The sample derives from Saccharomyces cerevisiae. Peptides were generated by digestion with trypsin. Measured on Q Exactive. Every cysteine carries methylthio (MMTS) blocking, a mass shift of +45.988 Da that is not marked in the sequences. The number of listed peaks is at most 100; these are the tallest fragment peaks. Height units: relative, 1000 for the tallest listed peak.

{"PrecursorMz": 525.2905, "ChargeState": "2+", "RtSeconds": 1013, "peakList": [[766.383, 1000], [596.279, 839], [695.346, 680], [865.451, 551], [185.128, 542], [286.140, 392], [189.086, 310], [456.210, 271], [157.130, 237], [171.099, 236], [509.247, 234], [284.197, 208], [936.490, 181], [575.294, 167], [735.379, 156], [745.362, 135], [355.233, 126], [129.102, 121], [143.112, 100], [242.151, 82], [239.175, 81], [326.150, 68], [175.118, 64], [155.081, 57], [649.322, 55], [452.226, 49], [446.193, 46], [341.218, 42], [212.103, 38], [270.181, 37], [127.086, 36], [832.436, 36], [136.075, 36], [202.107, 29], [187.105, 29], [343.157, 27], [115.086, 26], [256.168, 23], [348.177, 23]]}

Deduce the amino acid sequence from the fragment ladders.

Precursor m/z 525.2905 at 2+ works out to 1048.566 Da neutral mass.

y ladder, starting at 19.018 for water plus a proton, read from the C-terminus:
y1 175.118: +156.100 = R
y? 452.226: +277.108 = possibly C(+45.99) + K, or N + Y (order not shown)
y? 509.247: +57.021 = G
y? 596.279: +87.032 = S
y? 695.346: +99.067 = V
y? 766.383: +71.037 = A
y? 865.451: +99.068 = V
y? 936.490: +71.039 = A
Intact peptide (MH+) less the final y ion: 113.08 = L/I

We read the b series from the N-terminus, starting from a proton (1.007):
b2 185.128: +184.121 = possibly A + L/I (order not shown)
b3 284.197: +99.069 = V
b4 355.233: +71.036 = A

Putting the steps together: LAVAVSG{277.108}R. This is not a full sequence. Each L may be isoleucine.

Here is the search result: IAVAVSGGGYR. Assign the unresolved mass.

GGY accounts for the 277.108 gap (calc. 277.106).
Peptide mass: 1048.567 Da (calculated).

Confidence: confident
Peak labels: imm Y (136.075), y_1 (175.118), b_2 (185.128), internal AVA (242.151), internal VAV (270.181), b_3 (284.197), internal AVAV (341.218), y_7(2+) (348.177), b_4 (355.233), y_4 (452.226), y_5 (509.247), y_6 (596.279), y_7 (695.346), y_8 (766.383), y_9 (865.451), y_10 (936.490)